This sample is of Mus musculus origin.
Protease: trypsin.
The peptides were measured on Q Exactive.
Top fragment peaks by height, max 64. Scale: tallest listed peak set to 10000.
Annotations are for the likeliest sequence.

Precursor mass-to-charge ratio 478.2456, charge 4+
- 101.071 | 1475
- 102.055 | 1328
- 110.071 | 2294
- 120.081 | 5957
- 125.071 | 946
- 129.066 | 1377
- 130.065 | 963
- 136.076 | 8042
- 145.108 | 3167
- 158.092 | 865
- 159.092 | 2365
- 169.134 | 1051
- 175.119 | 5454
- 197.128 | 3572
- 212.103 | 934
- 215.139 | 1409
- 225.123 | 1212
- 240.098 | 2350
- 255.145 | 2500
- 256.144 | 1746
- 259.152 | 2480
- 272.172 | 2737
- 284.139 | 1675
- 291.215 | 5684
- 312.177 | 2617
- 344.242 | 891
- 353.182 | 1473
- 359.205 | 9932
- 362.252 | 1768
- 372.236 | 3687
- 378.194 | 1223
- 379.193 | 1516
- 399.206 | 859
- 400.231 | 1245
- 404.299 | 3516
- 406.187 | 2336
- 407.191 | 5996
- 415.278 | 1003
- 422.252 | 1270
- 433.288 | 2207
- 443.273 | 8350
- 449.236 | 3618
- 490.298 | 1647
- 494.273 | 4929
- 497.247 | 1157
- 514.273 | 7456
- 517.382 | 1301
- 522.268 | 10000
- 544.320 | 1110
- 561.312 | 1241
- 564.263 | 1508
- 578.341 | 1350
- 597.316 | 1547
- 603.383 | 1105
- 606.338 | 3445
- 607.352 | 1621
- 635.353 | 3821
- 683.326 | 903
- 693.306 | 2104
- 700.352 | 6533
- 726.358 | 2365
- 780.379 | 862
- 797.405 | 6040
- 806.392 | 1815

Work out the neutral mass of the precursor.
The neutral mass is 1908.953 Da, from (m/z − 1.00728) × 4.

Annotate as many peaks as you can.
mz,ion
101.07,Imm-Q
102.06,Imm-E
110.07,Imm-H
136.08,Imm-Y
145.11,cleaved tag
158.09,y1-17
175.12,y1
225.12,y3(2+)
259.15,b1
312.18,y2
344.24,a2
372.24,b2
415.28,a3
443.27,b3
449.24,y3
564.26,y4
578.34,a4
606.34,b4
693.31,y5
806.39,y6

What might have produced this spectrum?
[iTRAQ4plex]-NLAYLEQQLEDHHR [secure, 99%]

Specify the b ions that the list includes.
b1, b2, b3 and b4.

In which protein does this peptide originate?
Clusterin-associated protein 1 (Cluap1, Q8R3P7), residues 265 to 278.